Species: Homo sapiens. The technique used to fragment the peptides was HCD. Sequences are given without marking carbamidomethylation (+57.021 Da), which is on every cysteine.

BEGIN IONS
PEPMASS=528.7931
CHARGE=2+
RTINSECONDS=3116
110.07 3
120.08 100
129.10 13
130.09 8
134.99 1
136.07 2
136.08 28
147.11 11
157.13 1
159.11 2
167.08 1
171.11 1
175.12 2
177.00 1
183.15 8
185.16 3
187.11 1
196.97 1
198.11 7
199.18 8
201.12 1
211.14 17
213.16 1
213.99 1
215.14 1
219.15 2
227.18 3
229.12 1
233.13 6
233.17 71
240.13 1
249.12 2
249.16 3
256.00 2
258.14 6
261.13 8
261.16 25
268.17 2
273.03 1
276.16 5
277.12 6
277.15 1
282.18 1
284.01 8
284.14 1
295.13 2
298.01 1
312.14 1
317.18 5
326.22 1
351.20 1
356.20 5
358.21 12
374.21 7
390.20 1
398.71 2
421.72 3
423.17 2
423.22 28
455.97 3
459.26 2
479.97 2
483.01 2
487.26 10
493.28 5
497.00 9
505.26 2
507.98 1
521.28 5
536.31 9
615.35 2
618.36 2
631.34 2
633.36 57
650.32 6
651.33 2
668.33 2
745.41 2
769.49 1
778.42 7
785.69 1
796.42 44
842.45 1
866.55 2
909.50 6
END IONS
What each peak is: immonium F at 120.08 | y1-H2O+ at 129.10 | y1-NH3+ at 130.09 | immonium Y at 136.08 | y1+ at 147.11 | internal PL-CO at 183.15 | internal PL at 211.14 | internal YP-CO at 233.13 | a2+ at 233.17 | internal FE-CO at 249.12 | y2-H2O+ at 258.14 | internal YP at 261.13 | b2+ at 261.16 | y2+ at 276.16 | internal FE at 277.12 | y5++ at 317.18 | internal PLF at 358.21 | internal LYP at 374.21 | y6-NH3++ at 390.20 | y6++ at 398.71 | y3+ at 423.22 | internal PLFE at 487.26 | a4+ at 493.28 | b4+ at 521.28 | y4+ at 536.31 | y5-H2O+ at 615.35 | y5+ at 633.36 | y6-H2O+ at 778.42 | y6+ at 796.42 | y7+ at 909.50
Peptide: FLYPLFEK
P(correct): 99%
Modified residues: none | Elemental formula: C55H77N9O12 | Precursor mass error: +2.3 ppm | Cleavages seen: 7 of 7 | Species: Homo sapiens